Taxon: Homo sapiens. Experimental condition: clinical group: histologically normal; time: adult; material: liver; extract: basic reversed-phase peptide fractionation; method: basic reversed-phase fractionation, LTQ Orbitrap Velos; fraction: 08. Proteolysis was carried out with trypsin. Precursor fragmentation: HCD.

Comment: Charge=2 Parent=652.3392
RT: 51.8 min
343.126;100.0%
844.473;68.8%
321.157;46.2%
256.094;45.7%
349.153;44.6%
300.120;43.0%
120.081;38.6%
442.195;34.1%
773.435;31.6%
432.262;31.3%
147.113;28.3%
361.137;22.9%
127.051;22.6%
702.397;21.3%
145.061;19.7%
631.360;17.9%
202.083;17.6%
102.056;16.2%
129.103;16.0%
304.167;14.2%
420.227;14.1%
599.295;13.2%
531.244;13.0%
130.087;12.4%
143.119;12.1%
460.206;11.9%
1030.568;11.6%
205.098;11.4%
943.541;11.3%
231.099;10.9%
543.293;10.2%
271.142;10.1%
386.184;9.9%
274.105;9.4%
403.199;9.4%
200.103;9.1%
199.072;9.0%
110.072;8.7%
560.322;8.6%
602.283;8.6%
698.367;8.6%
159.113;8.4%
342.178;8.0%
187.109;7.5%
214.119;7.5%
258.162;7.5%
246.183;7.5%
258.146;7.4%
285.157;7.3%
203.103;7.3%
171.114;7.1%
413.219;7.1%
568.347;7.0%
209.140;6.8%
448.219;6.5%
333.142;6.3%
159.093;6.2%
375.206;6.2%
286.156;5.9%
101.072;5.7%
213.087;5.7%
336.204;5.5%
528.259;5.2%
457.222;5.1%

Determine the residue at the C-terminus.
K (lysine).

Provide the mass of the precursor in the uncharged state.
By the relation M = (m/z − 1.00728) × 2, M is 1302.664 Da.

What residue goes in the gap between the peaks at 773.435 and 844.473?
A difference of 71.038 is observed; it matches alanine (A), residue mass 71.037.

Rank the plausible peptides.
(carb)-TESVAAAAQWVK
Probability correct: 99%

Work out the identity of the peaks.
101.07: Q immonium; 102.06: E immonium; 129.10: y(1)-H2O+; 130.09: y(1)-NH3+; 143.12: int VA-CO; 145.06: b(1)+; 147.11: y(1)+; 159.09: W immonium; 159.11: int SV-CO; 171.11: int VA; 187.11: int SV; 200.10: int AQ; 214.12: int AAA; 246.18: y(2)+; 256.09: b(2)-H2O+; 258.15: int SVA; 258.16: int WV-CO; 271.14: int AAQ; 274.11: b(2)+; 285.16: int AAAA; 286.16: int WV; 333.14: a(3)+; 342.18: int AAAQ; 343.13: b(3)-H2O+; 361.14: b(3)+; 386.18: int AQW; 432.26: y(3)+; 442.20: b(4)-H2O+; 457.22: int AAQW; 460.21: b(4)+; 531.24: b(5)+; 543.29: y(4)-NH3+; 560.32: y(4)+; 602.28: b(6)+; 631.36: y(5)+; 702.40: y(6)+; 773.44: y(7)+; 844.47: y(8)+; 943.54: y(9)+; 1030.57: y(10)+